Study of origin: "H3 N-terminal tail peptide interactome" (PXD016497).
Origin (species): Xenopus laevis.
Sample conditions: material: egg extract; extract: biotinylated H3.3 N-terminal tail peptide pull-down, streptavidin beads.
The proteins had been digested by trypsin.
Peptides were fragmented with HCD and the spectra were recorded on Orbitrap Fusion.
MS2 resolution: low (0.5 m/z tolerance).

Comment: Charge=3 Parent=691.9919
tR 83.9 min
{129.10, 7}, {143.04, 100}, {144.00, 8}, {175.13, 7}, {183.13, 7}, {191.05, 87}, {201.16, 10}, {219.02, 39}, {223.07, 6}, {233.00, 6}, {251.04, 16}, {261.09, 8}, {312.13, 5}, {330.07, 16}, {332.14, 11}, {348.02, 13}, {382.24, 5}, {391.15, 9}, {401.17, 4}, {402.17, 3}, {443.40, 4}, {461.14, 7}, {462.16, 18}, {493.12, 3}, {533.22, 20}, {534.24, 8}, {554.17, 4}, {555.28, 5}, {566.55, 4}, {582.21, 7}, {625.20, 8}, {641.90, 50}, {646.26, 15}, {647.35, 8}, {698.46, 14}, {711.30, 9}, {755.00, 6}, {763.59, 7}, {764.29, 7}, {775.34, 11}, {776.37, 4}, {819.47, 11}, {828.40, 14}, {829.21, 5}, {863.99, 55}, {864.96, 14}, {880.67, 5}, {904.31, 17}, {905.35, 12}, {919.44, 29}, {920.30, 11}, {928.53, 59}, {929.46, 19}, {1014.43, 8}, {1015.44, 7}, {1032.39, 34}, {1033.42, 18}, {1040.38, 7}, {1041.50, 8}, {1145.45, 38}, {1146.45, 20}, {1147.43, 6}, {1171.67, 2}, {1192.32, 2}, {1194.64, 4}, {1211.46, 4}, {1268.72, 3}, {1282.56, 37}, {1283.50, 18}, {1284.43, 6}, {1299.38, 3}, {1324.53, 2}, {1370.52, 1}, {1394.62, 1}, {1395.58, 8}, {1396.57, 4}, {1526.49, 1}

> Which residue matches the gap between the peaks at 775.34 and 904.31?
Between the peaks lies a gap of 128.97, matching glutamate (E), for which the residue mass is 129.04.

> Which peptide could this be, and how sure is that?
SMEAEMIHLQEELAASER
Confidence: 99%

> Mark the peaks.
175.13 -> y1; 391.15 -> y3; 462.16 -> y4; 533.22 -> y5; 646.26 -> y6; 775.34 -> y7; 904.31 -> y8; 1032.39 -> y9; 1145.45 -> y10; 1282.56 -> y11; 641.90 -> y11++; 1395.58 -> y12; 698.46 -> y12++; 828.40 -> y14++; 863.99 -> y15++; 928.53 -> y16++; 219.02 -> b2; 348.02 -> b3; 1299.38 -> b11; 755.00 -> y13-H2O++; 819.47 -> y14-H2O++; 919.44 -> y16-H2O++; 330.07 -> b3-H2O; 191.05 -> a2; 534.24 -> y5 13C; 647.35 -> y6 13C; 776.37 -> y7 13C; 905.35 -> y8 13C; 1033.42 -> y9 13C; 1146.45 -> y10 13C; 1283.50 -> y11 13C; 1396.57 -> y12 13C

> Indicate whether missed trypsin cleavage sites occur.
None present.

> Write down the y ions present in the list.
y1, y3, y4, y5, y6, y7, y8, y9, y10, y11, y12, y14, y15 and y16.